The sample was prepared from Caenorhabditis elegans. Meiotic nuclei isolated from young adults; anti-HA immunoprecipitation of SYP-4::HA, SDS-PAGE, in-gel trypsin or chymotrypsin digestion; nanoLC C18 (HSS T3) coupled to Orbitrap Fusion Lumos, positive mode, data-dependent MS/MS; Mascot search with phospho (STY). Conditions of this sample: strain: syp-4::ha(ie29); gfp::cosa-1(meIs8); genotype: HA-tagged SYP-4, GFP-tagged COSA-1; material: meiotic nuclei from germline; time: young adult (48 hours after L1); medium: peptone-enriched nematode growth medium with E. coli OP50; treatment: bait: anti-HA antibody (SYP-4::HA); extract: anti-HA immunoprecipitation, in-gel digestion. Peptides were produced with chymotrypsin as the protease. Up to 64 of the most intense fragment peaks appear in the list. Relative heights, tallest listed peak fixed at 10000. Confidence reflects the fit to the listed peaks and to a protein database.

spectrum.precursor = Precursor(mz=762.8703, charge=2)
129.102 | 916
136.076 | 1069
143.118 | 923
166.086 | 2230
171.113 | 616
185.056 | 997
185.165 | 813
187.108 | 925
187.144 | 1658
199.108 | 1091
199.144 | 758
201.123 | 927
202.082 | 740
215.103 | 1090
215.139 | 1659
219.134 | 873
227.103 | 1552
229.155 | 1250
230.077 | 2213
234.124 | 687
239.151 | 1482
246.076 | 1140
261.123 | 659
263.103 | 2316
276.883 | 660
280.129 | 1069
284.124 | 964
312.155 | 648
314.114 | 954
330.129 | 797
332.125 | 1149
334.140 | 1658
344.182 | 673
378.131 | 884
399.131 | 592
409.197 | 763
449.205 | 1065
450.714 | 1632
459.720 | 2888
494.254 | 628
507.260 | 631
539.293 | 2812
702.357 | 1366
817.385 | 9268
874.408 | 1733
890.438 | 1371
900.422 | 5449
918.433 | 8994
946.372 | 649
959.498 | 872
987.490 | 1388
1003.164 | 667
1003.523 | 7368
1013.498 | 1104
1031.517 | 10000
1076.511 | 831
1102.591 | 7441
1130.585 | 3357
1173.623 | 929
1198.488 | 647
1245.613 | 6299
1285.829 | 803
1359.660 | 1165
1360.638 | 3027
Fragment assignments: y1 +F at 166.086 | y2 +N at 280.129 | b5 at 539.293 | b6 +Y at 702.357 | b7 +D at 817.385 | b7++ at 409.197 | b8 +T at 918.433 | b8++ at 459.720 | b9 +L at 1031.517 | b10 +V at 1130.585 | b11 +D at 1245.613 | b12 +N at 1359.660 | y2-NH3 at 263.103 | y3-NH3 at 378.131 | b2-NH3 at 239.151 | b8-H2O at 900.422 | b8-H2O++ at 450.714 | b9-H2O at 1013.498 | b9-H2O++ at 507.260 | a8 at 890.438 | a9 at 1003.523 | a10 at 1102.591 | VD-CO internal at 187.108 | TL-CO internal at 187.144 | PE-CO internal at 199.108 | DN-CO internal at 202.082 | VD internal at 215.103 | TL internal at 215.139 | PE internal at 227.103 | DN internal at 230.077 | GPE internal at 284.124 | imm Y at 136.076
Interpretation: VRGPEYDTLVDNF (high)
Modified residues: none
Calculated mass: 1523.7256 Da
Matched intensity: 75%
Bonds covered: 8 of 12
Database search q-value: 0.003
Protein's organism: Caenorhabditis elegans
Order taken from the database: V1-E5